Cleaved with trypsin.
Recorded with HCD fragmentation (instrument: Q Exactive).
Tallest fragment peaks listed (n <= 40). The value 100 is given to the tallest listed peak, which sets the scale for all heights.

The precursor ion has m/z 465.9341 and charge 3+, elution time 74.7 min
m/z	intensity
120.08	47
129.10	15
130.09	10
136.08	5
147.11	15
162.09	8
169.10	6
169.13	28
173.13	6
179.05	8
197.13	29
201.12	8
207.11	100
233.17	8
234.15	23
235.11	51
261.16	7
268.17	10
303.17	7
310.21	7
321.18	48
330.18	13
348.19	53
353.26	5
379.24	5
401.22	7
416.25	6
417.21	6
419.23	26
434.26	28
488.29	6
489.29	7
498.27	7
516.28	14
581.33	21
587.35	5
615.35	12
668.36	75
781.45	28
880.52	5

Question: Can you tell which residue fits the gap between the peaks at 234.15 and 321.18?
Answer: A difference of 87.03 is observed; it matches serine (S), residue mass 87.03.

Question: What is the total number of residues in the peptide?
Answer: 13 amino acid residues.

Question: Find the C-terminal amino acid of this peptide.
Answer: Lysine, symbol K.

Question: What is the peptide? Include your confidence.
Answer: {"SFIAPVISFLSSK": "99%"}

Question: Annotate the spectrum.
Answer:
147.11  y1 +K
234.15  y2 +S
321.18  y3 +S
434.26  y4 +L
581.33  y5 +F
668.36  y6 +S
781.45  y7 +I
880.52  y8 +V
489.29  y9^2 +P
235.11  b2 +SF
348.19  b3 +I
419.23  b4 +A
516.28  b5 +P
615.35  b6 +V
129.10  y1-H2O
130.09  y1-NH3
303.17  y3-H2O
416.25  y4-H2O
330.18  b3-H2O
401.22  b4-H2O
498.27  b5-H2O
207.11  a2
488.29  a5
169.10  internal AP
169.13  internal PV-CO
173.13  internal IS-CO
197.13  internal PV
201.12  internal IS
233.17  internal FI-CO
261.16  internal FI
268.17  internal APV
310.21  internal PVI
120.08  F immonium

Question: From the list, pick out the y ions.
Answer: y1, y2, y3, y4, y5, y6, y7, y8 and y9.

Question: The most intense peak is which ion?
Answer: The peak at m/z 207.11 is the ion a2, which here means the first 2 residues (SF), charge 1+, minus CO.